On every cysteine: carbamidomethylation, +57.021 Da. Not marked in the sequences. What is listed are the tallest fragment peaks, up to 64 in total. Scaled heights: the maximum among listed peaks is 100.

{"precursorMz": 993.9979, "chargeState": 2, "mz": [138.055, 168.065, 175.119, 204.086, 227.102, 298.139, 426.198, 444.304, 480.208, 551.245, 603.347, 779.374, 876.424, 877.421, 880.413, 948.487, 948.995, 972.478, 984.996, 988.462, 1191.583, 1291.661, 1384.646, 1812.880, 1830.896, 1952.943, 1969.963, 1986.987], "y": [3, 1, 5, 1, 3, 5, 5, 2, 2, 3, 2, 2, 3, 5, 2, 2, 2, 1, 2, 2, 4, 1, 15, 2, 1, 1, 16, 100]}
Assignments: y(1) 175.12, y(3) 444.30, y(10) 1384.65, y(13)++ 880.41, b(5) 603.35, b(14) 1812.88, precursor-H2O++ 985.00, precursor 1986.99
Leading candidate: KVFLDCCNYITELRR [90%]
Mass error: -0.1 ppm | Organism: Homo sapiens | Residues the ladder does not order: K1-V2, F3-D5, C6-E12, L13-R14

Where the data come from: Source organism: Homo sapiens. Conditions of this sample: material: cerebrospinal fluid. Protease: trypsin. Instrument of acquisition: Q Exactive. Fragments with a clear isotope pattern were recalculated as singly charged ions.